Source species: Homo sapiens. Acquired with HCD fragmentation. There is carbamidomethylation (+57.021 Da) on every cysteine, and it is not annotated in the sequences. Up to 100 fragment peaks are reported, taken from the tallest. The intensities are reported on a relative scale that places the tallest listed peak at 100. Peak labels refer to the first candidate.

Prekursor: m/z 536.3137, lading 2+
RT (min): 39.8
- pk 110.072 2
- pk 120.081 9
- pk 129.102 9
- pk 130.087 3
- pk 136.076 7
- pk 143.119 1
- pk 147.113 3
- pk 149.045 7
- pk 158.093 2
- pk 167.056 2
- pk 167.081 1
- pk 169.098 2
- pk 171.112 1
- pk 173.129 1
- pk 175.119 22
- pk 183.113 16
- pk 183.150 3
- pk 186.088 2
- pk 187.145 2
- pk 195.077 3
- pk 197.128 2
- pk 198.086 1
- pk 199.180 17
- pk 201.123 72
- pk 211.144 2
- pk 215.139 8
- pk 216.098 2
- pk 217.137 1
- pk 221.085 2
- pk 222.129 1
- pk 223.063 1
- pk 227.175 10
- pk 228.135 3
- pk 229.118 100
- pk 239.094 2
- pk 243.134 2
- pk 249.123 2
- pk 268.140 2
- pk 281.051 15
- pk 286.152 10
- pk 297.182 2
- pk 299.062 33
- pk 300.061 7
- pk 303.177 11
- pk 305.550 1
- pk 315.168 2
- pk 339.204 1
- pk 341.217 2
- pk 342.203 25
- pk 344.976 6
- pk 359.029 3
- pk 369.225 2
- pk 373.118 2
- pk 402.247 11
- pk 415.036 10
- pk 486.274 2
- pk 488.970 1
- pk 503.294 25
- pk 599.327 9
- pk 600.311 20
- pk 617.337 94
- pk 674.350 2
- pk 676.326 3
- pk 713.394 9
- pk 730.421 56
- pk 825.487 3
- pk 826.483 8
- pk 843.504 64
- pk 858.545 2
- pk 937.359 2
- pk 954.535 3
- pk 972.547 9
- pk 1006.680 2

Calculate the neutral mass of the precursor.
Taking the proton mass 1.00728 off the m/z and then multiplying by 2 gives 1070.613 Da.

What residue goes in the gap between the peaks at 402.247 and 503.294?
It works out to 101.047, which fits threonine (T) (residue mass 101.048).

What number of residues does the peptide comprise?
Residues: 9.

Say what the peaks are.
158.093 y1-NH3, 175.119 y1, 198.086 int(NT-H2O), 199.180 int(LL-CO), 201.123 a2, 215.139 int(EL-CO), 216.098 int(NT), 227.175 int(LL), 228.135 int(LN), 229.118 b2, 243.134 int(EL), 286.152 y2-NH3, 303.177 y2, 315.168 int(NTV), 341.217 int(LLN), 342.203 b3, 402.247 y3, 503.294 y4, 599.327 y5-H2O, 600.311 y5-NH3, 617.337 y5, 713.394 y6-NH3, 730.421 y6, 825.487 y7-H2O, 826.483 y7-NH3, 843.504 y7, 954.535 y8-H2O, 972.547 y8

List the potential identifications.
VELLNTVQR - secure, 99%

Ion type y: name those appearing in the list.
y1, y2, y3, y4, y5, y6, y7 and y8.